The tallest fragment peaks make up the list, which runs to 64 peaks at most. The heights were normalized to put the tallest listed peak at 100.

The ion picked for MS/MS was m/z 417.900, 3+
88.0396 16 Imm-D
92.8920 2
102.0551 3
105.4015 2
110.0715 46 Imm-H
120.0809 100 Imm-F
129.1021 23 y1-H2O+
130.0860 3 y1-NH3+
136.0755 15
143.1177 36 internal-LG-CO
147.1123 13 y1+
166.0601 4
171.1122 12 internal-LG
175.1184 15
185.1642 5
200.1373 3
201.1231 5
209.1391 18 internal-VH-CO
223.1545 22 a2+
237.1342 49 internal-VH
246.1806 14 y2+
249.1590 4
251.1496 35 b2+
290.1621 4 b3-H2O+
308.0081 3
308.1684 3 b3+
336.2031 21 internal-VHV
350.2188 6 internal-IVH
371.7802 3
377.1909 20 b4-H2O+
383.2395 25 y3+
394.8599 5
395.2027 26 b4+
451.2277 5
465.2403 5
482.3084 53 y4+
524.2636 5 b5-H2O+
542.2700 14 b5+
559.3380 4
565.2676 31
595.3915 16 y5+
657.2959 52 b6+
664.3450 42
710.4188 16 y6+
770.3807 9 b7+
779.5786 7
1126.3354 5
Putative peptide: HLGSFDIVHVK
Posterior probability: 99%
Mods: none
Molecular formula: C58H90N16O15
Calculated monoisotopic mass: 1250.6772 Da
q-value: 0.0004
Residues the ladder does not order: H1-L2

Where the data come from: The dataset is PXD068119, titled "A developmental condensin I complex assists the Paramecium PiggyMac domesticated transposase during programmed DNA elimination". Sample source (organism): Paramecium tetraurelia. Peptides were generated by digestion with trypsin. The measurements were made on timsTOF Pro 2.